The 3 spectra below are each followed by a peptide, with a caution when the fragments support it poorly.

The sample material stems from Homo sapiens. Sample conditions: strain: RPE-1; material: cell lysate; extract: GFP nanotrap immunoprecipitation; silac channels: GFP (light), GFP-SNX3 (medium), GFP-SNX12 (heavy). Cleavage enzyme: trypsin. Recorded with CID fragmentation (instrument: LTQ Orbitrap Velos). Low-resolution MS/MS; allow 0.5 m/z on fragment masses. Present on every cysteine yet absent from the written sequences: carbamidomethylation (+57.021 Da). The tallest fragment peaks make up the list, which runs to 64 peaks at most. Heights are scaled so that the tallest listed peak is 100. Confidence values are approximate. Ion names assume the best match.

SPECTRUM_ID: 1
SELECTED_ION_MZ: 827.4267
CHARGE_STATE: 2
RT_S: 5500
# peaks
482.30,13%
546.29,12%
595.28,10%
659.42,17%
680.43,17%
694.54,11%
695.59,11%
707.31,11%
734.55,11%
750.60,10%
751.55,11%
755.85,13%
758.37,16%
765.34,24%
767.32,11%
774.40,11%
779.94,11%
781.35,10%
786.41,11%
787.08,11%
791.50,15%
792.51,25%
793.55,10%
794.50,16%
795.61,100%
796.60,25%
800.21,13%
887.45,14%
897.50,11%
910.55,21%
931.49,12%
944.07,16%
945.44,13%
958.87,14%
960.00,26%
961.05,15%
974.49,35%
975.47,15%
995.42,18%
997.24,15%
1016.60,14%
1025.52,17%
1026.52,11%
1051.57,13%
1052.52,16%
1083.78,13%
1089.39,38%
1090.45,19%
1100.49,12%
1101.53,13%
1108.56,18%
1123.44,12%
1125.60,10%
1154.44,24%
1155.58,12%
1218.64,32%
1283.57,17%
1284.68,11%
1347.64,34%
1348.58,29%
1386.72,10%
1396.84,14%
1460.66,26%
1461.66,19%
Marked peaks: y4 (546.29), y5 (659.42), y6 (758.37), y7 (887.45), y8 (974.49), y9 (1089.39), y10 (1218.64), y11 (1347.64), y12 (1460.66), b6 (680.43), b7 (767.32), b9 (995.42), b10 (1108.56), b12 (1386.72), y8 isotope (975.47), y11 isotope (1348.58), y12 isotope (1461.66)
Best match: GK[Label:13C(6)15N(2)]IEEDSEVLMM[Oxidation]IK[Label:13C(6)15N(2)]
Confidence in the match: tentative
Lower-ranked matches: GK[Label:13C(6)15N(2)]IEEDSEVLM[Oxidation]MIK[Label:13C(6)15N(2)] - doubtful
Too few site-determining ions to place the modification firmly.
Protein: Protein CutA (CUTA, O60888)
Residues: 111-124
Precursor neutral mass: 1652.839 Da

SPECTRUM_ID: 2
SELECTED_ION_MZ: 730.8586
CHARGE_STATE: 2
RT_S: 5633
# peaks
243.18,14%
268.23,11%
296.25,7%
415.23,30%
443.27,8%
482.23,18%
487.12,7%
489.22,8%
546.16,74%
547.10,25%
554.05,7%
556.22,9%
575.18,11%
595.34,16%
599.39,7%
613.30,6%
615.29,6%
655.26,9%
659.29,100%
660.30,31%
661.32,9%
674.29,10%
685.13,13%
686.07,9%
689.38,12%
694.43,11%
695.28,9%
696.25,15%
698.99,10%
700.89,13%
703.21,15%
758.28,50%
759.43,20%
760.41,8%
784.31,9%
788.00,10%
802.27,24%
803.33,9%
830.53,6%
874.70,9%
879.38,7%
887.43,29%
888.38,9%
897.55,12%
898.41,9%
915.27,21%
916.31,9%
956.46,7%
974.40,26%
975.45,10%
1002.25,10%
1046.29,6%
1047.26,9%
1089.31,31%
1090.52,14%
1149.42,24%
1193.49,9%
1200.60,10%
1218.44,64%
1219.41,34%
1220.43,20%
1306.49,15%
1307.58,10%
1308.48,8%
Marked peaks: y2 (268.23), y3 (415.23), y4 (546.16), y5 (659.29), y6 (758.28), y7 (887.43), y8 (974.40), y9 (1089.31), y10 (1218.44), y11²⁺ (674.29), b2 (243.18), b4 (487.12), b6 (703.21), b7 (802.27), b8 (915.27), b9 (1046.29), b10 (1193.49), b11 (1306.49), y8-H2O (956.46), b5-H2O (556.22), b6-H2O (685.13), b7-H2O (784.31), y4 isotope (547.10), y5 isotope (660.30), y6 isotope (759.43), b7 isotope (803.33), y7 isotope (888.38), b8 isotope (916.31), y8 isotope (975.45), y10 isotope (1219.41), b11 isotope (1307.58)
Best match: IEEDSEVLMM[Oxidation]IK[Label:13C(6)15N(2)]
Confidence in the match: fairly confident
Lower-ranked matches: nothing close
Monoisotopic mass: 1459.7030 Da
Bonds covered: 11 of 11
Protein: Protein CutA (CUTA, O60888)
Residues: 113-124
Precursor neutral mass: 1459.703 Da
Residues the ladder does not order: none

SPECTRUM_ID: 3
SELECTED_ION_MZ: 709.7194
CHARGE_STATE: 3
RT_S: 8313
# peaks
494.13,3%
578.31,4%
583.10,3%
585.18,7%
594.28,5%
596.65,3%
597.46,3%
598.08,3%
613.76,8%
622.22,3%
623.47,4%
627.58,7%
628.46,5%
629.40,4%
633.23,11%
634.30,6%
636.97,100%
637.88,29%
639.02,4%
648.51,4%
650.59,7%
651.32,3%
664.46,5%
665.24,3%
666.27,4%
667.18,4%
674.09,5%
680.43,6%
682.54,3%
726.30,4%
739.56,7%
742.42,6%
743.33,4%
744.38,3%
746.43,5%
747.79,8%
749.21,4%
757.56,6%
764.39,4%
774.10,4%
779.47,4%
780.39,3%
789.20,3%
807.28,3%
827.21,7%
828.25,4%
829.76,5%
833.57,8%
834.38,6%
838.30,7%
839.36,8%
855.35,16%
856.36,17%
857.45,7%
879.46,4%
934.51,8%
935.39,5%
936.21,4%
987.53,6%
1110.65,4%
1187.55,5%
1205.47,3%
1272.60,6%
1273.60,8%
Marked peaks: y4 (633.23), y5 (746.43), y10 (1272.60), y10²⁺ (636.97), y14²⁺ (856.36), b7 (742.42), b8 (855.35), b7 isotope (743.33)
Best match: LAACVNLIPQITSIYEWK[Label:13C(6)15N(2)]
Confidence in the match: confident
Lower-ranked matches: nothing close
Monoisotopic mass: 2126.1325 Da
Bonds covered: 5 of 17
Protein: Protein CutA (CUTA, O60888)
Residues: 93-110
Precursor neutral mass: 2126.136 Da
Residues the ladder does not order: L1-C4, V5-L7, P9-S13, Y15-K18